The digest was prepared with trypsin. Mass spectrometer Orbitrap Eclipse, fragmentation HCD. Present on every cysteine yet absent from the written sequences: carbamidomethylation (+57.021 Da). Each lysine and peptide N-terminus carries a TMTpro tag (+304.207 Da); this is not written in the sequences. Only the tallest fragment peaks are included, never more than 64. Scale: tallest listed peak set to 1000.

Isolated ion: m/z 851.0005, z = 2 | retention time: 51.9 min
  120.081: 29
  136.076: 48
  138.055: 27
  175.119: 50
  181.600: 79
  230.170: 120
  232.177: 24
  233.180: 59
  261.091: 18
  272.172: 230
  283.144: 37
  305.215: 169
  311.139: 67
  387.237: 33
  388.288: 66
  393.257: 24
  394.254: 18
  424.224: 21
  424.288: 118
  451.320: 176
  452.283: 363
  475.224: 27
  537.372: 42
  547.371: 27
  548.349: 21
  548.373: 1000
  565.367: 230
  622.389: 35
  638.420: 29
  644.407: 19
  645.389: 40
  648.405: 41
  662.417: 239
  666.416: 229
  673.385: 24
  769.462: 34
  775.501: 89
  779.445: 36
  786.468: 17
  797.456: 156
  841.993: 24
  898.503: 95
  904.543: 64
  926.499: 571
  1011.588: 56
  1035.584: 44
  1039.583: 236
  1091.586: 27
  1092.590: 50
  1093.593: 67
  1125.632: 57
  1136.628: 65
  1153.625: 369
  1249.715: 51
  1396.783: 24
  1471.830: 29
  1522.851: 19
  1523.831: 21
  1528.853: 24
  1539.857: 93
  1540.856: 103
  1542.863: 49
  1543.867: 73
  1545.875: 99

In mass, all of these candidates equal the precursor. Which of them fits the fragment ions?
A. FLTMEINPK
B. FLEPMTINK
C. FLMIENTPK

(A)

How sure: very high
Annotated peaks: 548.373 (y2); 926.499 (b5); 1153.625 (b7); 452.283 (b1); 662.417 (y3); 1039.583 (b6); 565.367 (b2); 666.416 (b3); 451.320 (y1); 305.215 (cleaved tag); 797.456 (b4); 424.288 (a1); 898.503 (a5); 775.501 (y4); 1136.628 (y7); 904.543 (y5); 1125.632 (a7); 1011.588 (a6); 1249.715 (y8); 1035.584 (y6); 537.372 (a2); 648.405 (b3-H2O); 645.389 (y3-NH3); 779.445 (b4-H2O); 769.462 (a4); 120.081 (immonium F); 638.420 (a3); 475.224 (internal-LTME); 841.993 (prec-H2O^2+); 644.407 (y3-H2O); 261.091 (internal-ME)